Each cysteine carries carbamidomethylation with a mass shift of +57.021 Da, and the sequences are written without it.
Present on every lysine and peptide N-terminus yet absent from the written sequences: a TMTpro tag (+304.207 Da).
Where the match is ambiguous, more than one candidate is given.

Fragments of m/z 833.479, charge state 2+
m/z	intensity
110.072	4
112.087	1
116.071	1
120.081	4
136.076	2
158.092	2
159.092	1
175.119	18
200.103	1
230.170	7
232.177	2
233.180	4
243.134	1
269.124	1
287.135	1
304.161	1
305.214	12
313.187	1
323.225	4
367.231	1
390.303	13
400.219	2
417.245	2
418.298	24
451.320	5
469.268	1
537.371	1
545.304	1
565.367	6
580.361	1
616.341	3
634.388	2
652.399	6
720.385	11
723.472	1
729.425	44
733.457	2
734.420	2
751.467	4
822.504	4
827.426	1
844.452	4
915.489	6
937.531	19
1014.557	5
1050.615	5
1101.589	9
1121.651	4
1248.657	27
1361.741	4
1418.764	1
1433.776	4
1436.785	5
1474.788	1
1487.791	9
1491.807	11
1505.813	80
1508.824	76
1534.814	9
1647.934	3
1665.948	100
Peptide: IFSVADIAQLER 99%
Calculated monoisotopic mass: 1664.9422 Da
Source protein: Dystonin (DST, A0A9F5N2J8)
Protein positions: 1198-1209
Organism: Python bivittatus
Residues whose order the peaks leave open: none
Ions assigned: 112.087 (imm R-NH3); 120.081 (imm F); 158.092 (y1-NH3); 175.119 (y1); 287.135 (y2-NH3); 304.161 (y2); 305.214 (cleaved tag); 313.187 (int IAQ); 390.303 (a1); 400.219 (y3-NH3); 417.245 (y3); 418.298 (b1); 537.371 (a2); 545.304 (y4); 565.367 (b2); 616.341 (y5); 634.388 (b3-H2O); 652.399 (b3); 723.472 (a4); 729.425 (y6); 733.457 (b4-H2O); 751.467 (b4); 822.504 (b5); 827.426 (y7-NH3); 844.452 (y7); 915.489 (y8); 937.531 (b6); 1014.557 (y9); 1050.615 (b7); 1101.589 (y10); 1121.651 (b8); 1248.657 (y11); 1665.948 (precursor)

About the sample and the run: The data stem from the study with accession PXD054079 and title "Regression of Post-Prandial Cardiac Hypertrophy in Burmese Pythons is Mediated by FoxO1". Source organism: Python bivittatus. Conditions of this sample: material: heart ventricle tissue; mixed: pooled feeding timepoints (TMT multiplex). The proteins underwent trypsin digestion. Which instrument? Q Exactive HF-X. Multiply charged fragments may be listed at their singly charged m/z, since the data were charge-deconvoluted.